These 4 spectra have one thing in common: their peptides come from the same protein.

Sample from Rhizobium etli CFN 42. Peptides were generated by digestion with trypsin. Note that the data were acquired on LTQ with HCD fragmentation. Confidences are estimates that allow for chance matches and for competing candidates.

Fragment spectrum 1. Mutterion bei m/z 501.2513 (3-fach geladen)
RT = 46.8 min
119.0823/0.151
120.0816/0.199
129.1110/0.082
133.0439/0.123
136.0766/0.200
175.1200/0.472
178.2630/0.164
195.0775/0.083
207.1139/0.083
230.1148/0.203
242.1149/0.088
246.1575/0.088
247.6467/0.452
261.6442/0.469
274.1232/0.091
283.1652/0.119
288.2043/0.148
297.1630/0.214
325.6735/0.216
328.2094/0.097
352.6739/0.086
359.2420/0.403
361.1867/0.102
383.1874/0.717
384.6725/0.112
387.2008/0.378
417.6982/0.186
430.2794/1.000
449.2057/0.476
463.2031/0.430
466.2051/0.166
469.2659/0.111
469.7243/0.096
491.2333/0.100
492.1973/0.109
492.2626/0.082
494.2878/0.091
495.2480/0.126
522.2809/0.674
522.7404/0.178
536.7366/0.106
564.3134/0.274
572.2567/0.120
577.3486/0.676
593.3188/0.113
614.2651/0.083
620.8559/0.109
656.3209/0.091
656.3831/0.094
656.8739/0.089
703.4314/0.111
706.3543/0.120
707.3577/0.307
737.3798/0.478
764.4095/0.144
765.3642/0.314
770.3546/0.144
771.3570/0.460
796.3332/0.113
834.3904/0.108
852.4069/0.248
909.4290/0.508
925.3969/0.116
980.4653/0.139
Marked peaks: 120.0816 is Imm-F, 133.0439 is Imm-C(cam), 175.1200 is y1, 261.6442 is b4(2+), 288.2043 is y2, 297.1630 is b5(2+), 325.6735 is b6(2+), 359.2420 is y3, 383.1874 is b7(2+), 417.6982 is y7-H2O(2+), 430.2794 is y4, 463.2031 is b8(2+), 494.2878 is a4, 495.2480 is parent-H2O(3+), 522.2809 is b4, 536.7366 is b9(2+), 572.2567 is b10(2+), 577.3486 is y5, 593.3188 is b5, 737.3798 is y6, 765.3642 is b7, 834.3904 is y7-H2O, 852.4069 is y7, 909.4290 is y8, 925.3969 is b8, 980.4653 is y9
Suggested sequence: VREHAGDC(cam)FAAIR (confidence 99%)

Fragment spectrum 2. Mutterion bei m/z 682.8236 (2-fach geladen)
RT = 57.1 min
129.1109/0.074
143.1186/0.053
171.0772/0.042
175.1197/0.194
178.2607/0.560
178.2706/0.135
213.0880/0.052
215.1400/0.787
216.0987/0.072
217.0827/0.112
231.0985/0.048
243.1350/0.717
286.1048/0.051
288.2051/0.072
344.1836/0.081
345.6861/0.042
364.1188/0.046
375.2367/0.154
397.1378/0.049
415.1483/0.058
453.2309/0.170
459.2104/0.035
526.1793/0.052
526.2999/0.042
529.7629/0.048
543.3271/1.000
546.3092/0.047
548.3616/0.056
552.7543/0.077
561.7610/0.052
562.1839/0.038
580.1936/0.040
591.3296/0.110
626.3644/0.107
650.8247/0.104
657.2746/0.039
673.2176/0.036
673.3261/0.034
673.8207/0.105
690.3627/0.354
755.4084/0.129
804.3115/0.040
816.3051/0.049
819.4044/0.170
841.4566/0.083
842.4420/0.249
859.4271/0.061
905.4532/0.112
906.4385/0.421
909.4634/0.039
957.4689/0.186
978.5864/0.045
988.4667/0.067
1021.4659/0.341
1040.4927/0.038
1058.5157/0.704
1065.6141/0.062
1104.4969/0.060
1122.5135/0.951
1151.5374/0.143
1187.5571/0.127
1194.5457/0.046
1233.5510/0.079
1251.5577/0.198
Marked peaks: 175.1197 is y1, 213.0880 is internal ET-H2O, 215.1400 is a2, 217.0827 is internal TD, 231.0985 is internal ET, 243.1350 is b2, 288.2051 is y2, 344.1836 is b3, 345.6861 is y6(2+), 364.1188 is internal SEM(ox), 375.2367 is y3, 459.2104 is b4, 526.2999 is y5-NH3, 529.7629 is y10-CH4SO(2+), 543.3271 is y5, 552.7543 is y10-H2O(2+), 561.7610 is y10(2+), 626.3644 is y6-CH4SO, 650.8247 is parent-CH4SO(2+), 657.2746 is b6-H2O, 673.8207 is parent-H2O(2+), 690.3627 is y6, 755.4084 is y7-CH4SO, 804.3115 is b7-H2O, 819.4044 is y7, 842.4420 is y8-CH4SO, 906.4385 is y8, 957.4689 is y9-CH4SO, 1021.4659 is y9, 1058.5157 is y10-CH4SO, 1104.4969 is y10-H2O, 1122.5135 is y10, 1187.5571 is y11-CH4SO, 1233.5510 is y11-H2O, 1251.5577 is y11
Suggested sequence: IETDSEM(ox)PASLR (confidence 99%)

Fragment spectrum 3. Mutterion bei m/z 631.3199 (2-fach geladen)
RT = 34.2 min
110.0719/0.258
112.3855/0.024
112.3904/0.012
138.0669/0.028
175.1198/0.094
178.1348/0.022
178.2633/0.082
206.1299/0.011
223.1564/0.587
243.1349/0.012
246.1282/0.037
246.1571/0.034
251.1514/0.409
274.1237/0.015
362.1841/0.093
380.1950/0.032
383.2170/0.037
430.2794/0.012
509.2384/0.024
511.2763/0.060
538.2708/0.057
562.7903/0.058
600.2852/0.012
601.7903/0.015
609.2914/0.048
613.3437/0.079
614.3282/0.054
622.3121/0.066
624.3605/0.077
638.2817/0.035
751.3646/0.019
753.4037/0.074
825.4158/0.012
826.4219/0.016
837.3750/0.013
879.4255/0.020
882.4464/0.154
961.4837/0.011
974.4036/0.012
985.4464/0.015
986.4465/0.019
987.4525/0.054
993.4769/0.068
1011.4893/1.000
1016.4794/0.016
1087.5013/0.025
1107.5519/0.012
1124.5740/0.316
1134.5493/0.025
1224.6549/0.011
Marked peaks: 110.0719 is Imm-H, 175.1198 is y1, 223.1564 is a2, 243.1349 is internal IE, 246.1571 is y2, 251.1514 is b2, 362.1841 is b3-H2O, 380.1950 is b3, 383.2170 is y3, 509.2384 is b4, 511.2763 is y4, 562.7903 is y9(2+), 622.3121 is parent-H2O(2+), 624.3605 is y5, 638.2817 is b5, 751.3646 is b6, 753.4037 is y6, 879.4255 is b7, 882.4464 is y7, 993.4769 is y8-H2O, 1011.4893 is y8, 1016.4794 is b8, 1107.5519 is y9-NH3, 1124.5740 is y9
Suggested sequence: HIEEEIQHAR (confidence 99%)

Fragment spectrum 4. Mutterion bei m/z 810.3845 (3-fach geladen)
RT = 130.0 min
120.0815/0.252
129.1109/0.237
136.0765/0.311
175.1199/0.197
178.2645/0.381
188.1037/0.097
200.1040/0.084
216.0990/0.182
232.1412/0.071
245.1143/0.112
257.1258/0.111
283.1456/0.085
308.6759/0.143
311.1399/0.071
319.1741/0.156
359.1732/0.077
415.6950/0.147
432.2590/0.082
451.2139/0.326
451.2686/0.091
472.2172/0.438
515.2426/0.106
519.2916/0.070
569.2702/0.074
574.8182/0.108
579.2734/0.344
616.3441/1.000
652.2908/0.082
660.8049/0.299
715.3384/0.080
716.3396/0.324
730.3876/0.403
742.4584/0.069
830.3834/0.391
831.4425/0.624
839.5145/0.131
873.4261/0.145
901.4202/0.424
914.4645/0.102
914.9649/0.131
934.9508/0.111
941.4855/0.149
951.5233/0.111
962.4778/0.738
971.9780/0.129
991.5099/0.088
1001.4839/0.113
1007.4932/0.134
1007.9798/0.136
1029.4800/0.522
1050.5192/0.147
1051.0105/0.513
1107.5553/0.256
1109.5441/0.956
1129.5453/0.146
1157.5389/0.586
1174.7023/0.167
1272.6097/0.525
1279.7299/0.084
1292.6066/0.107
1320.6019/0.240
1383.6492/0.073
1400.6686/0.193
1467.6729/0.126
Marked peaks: 120.0815 is Imm-F, 136.0765 is Imm-Y, 175.1199 is y1, 188.1037 is internal TN-CO, 200.1040 is internal AQ, 216.0990 is internal TN, 232.1412 is y2, 257.1258 is internal QQ, 283.1456 is internal YF-CO, 308.6759 is y6(2+), 311.1399 is internal YF, 319.1741 is y3, 359.1732 is internal PFN, 415.6950 is b7(2+), 432.2590 is y4, 451.2139 is b8(2+), 472.2172 is b4, 515.2426 is b9(2+), 519.2916 is y5, 569.2702 is b5, 579.2734 is b10(2+), 616.3441 is y6, 652.2908 is b11-NH3(2+), 660.8049 is b11(2+), 716.3396 is b6, 730.3876 is y7, 830.3834 is b7, 831.4425 is y8, 873.4261 is a8, 901.4202 is b8, 962.4778 is y9, 1001.4839 is a9, 1029.4800 is b9, 1109.5441 is y10, 1129.5453 is a10, 1157.5389 is b10, 1272.6097 is y11, 1292.6066 is a11, 1320.6019 is b11, 1383.6492 is y12-NH3, 1400.6686 is y12, 1467.6729 is b12
Suggested sequence: RGEEPFNAQQYFMTNPSLSGR (confidence 99%)

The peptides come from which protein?
Polyphosphate kinase (ppk, Q2KA42).

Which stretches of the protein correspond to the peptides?
IETDSEMPASLR (283-294), VREHAGDCFAAIR (344-356), HIEEEIQHAR (536-545), RGEEPFNAQQYFMTNPSLSGR (692-712).

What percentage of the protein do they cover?
Together they cover 56 out of 734 residues (8%).